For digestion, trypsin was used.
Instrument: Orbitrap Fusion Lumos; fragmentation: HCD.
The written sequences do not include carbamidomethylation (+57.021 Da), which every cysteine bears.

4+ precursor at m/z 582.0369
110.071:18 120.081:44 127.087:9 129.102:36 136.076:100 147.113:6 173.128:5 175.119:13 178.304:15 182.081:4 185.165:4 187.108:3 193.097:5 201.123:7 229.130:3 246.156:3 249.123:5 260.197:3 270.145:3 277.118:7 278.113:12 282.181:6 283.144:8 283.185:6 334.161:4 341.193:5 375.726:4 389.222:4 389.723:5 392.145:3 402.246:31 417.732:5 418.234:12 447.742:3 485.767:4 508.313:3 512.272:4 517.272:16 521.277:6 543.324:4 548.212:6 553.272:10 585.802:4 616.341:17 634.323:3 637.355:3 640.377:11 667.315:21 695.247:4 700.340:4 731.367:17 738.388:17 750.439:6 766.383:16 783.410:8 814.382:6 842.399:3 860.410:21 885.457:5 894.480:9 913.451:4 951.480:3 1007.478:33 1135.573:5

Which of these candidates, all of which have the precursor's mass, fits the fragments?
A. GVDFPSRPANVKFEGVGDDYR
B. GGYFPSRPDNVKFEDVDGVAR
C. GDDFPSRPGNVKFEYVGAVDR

B, sequence GGYFPSRPDNVKFEDVDGVAR. Totals of matched b and y ions: 1 for A, 11 for B and 4 for C.

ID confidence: 0.99
Annotation: imm(F) at 120.081, imm(Y) at 136.076, y1 at 175.119, y2-NH3 at 229.130, y2 at 246.156, int(FE-CO) at 249.123, int(FE) at 277.118, b3 at 278.113, int(PSR) at 341.193, int(FED) at 392.145, y4 at 402.246, y5 at 517.272, int(PSRPD) at 553.272, y6 at 616.341, y17^3 at 634.323, int(PSRPDN) at 667.315, y7 at 731.367, y8-H2O at 842.399, y8 at 860.410, y9 at 1007.478, y10 at 1135.573